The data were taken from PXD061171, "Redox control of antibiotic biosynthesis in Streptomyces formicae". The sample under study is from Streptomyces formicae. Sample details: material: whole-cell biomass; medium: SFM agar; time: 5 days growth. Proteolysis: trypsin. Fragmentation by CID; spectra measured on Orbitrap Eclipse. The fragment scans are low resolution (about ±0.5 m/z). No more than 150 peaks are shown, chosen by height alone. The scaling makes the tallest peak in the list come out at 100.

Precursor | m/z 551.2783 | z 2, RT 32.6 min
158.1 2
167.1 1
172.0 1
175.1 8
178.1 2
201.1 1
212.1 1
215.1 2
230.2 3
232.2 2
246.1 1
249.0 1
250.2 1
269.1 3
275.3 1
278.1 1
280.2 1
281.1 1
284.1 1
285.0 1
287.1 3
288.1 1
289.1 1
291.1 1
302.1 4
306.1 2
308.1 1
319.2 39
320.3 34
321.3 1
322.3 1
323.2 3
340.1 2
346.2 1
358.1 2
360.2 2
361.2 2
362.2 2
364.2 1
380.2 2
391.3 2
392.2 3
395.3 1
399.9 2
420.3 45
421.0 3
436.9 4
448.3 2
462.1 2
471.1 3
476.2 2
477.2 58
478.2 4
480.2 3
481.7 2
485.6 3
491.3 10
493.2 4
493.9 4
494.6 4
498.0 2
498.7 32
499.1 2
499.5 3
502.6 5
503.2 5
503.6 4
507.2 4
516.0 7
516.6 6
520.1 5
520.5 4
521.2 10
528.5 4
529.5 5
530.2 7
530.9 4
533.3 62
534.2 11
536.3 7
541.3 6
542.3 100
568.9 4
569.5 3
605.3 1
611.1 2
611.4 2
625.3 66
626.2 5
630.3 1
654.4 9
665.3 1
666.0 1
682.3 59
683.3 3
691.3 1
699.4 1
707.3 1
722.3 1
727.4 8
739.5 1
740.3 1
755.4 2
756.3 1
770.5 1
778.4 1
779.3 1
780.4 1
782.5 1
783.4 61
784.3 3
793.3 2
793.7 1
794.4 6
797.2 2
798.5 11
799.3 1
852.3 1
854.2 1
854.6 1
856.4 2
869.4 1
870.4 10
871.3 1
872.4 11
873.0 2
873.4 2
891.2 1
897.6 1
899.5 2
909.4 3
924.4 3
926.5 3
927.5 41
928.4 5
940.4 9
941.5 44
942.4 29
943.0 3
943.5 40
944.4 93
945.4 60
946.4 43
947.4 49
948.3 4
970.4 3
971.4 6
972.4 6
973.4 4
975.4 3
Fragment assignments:
* 175.1 = y1 +R
* 232.2 = y2 +G
* 319.2 = y3 +S
* 448.3 = y4 +E
* 682.3 = y6 +AY
* 420.3 = b1 +(+304.21)-D
* 491.3 = b2 +A
* 654.4 = b3 +Y
* 783.4 = b4 +E
* 870.4 = b5 +S
* 927.5 = b6 +G
* 158.1 = y1-NH3
* 302.1 = y3-NH3
* 909.4 = b6-H2O
* 542.3 = p-H2O^2+
* 683.3 = y6 13C
* 784.3 = b4 13C
* 871.3 = b5 13C
* 928.4 = b6 13C
Assignment: (+304.21)-DAYESGR
Reliability: 99%
PTMs: a TMTpro tag on the N-terminus
Precursor mass error: -0.2 ppm
Share of listed intensity explained: 30%
Cleavages seen: 6 of 6
Stretches of unproven order: none